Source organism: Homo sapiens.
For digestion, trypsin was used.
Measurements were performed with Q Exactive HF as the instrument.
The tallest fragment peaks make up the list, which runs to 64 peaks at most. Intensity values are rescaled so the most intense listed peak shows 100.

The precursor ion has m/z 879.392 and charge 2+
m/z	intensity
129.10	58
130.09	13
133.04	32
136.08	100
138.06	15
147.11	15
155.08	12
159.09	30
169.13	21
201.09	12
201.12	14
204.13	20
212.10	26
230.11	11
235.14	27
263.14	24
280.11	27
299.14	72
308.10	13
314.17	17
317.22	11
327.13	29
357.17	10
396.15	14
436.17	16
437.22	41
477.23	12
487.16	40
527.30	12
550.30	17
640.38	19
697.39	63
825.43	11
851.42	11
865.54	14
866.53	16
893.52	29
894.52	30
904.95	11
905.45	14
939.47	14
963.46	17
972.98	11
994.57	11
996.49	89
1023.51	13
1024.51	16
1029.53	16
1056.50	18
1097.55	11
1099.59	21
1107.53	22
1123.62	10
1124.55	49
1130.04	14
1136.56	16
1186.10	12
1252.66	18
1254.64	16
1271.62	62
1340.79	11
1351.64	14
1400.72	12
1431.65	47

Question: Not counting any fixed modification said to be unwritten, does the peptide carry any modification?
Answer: Yes, the peptide carries carbamidomethylation on C3.

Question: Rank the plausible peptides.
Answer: YYC(cam)FQGNQFLRFD (confident, 99%)

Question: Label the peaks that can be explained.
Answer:
Imm-C(cam) 133.04
Imm-Y 136.08
a2 299.14
b2 327.13
internal-C(cam)FQ 436.17
y3 437.22
b3 487.16
y4 550.30
y6 825.43
y7 939.47
y8 996.49
y9-NH3 1107.53
y9 1124.55
y10 1271.62
y11 1431.65